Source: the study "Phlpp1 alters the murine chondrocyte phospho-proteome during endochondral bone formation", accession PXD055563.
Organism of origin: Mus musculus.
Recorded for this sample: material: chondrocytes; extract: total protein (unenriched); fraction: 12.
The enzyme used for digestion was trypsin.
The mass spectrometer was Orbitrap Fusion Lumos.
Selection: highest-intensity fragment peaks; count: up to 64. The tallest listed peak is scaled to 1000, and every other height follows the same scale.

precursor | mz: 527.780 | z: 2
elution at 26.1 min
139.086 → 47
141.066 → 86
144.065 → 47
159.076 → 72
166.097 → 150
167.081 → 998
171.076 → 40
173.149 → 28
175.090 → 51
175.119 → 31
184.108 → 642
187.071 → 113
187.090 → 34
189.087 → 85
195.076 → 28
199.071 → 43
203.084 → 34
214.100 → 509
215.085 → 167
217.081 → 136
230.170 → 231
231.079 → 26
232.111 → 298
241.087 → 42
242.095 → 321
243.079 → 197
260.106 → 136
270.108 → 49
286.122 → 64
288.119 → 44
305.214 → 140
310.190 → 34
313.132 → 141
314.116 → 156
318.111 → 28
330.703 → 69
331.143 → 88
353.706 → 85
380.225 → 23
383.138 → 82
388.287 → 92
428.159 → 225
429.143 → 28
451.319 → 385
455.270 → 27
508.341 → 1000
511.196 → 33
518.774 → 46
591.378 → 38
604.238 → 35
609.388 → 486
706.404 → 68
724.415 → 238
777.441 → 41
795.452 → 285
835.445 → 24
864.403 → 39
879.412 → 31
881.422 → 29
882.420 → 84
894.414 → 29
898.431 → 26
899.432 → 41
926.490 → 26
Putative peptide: QMADTGK[TMTpro]
Chance of being right: 0.99
Other contenders: none close
Modified residues: a TMTpro tag on K7
Formula: C37[13C]7H76N10[15N]2O15S
Bonds covered: 6 of 6
Neutral mass: 1053.545 Da
Assigned peaks:
141.066 → TG-H2O internal
159.076 → TG internal
175.090 → MA-CO internal
187.071 → AD internal
189.087 → DT-CO internal
199.071 → DT-H2O internal
203.084 → MA internal
217.081 → DT internal
232.111 → a2
242.095 → b2-H2O
243.079 → b2-NH3
260.106 → b2
270.108 → ADT-H2O internal
288.119 → ADT internal
305.214 → cleaved tag
313.132 → b3-H2O
314.116 → b3-NH3
318.111 → MAD internal
331.143 → b3
353.706 → y4-H2O^2+
428.159 → b4-H2O
429.143 → b4-NH3
451.319 → y1
508.341 → y2
518.774 → prec-H2O^2+
591.378 → y3-H2O
604.238 → b6
609.388 → y3
706.404 → y4-H2O
724.415 → y4
777.441 → y5-H2O
795.452 → y5
926.490 → y6